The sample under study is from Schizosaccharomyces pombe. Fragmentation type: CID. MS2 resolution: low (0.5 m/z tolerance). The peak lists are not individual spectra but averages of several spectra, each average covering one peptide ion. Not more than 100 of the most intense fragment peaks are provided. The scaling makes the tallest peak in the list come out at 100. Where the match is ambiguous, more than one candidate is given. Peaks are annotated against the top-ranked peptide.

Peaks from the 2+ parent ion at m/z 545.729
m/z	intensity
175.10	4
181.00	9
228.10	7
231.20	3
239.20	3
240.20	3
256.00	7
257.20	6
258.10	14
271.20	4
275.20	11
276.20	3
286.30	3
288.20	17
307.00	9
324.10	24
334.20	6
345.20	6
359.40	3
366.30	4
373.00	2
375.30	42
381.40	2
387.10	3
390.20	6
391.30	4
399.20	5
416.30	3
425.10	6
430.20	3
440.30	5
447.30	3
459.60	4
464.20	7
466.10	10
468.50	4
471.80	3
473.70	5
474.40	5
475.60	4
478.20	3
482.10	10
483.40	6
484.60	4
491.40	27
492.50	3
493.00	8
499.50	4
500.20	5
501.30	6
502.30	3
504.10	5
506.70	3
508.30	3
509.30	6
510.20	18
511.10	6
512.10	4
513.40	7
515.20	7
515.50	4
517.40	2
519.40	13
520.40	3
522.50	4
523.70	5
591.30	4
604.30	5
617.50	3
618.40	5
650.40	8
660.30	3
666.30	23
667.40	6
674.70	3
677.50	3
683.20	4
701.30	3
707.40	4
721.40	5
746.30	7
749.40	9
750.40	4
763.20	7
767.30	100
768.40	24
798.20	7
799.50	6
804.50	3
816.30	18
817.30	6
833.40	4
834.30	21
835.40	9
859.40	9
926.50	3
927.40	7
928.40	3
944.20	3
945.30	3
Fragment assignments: 275.20 y2 +QK; 390.20 y3 +D; 519.40 y4 +E; 666.30 y5 +F; 767.30 y6 +T; 324.10 b2 +YC[+57.0215]; 425.10 b3 +T; 701.30 b5 +FE; 816.30 b6 +D; 258.10 y2-NH3; 749.40 y6-H2O; 375.30 y6-H2O^2+; 520.40 y4 M+1; 667.40 y5 M+1; 768.40 y6 M+1; 817.30 b6 M+1
Candidate: YC[+57.0215]TFEDQK (prob. 99%)
PTMs: carbamidomethylation on C2; Molecular formula: C47H67N11O17S; Calculated mass: 1089.4437 Da; Backbone bonds with an ion: 5 of 7; Protein match: Protein kes1 (kes1, O74178); Residues: 272-279; Species: Schizosaccharomyces pombe; Order taken from the database: Y1-C2, Q7-K8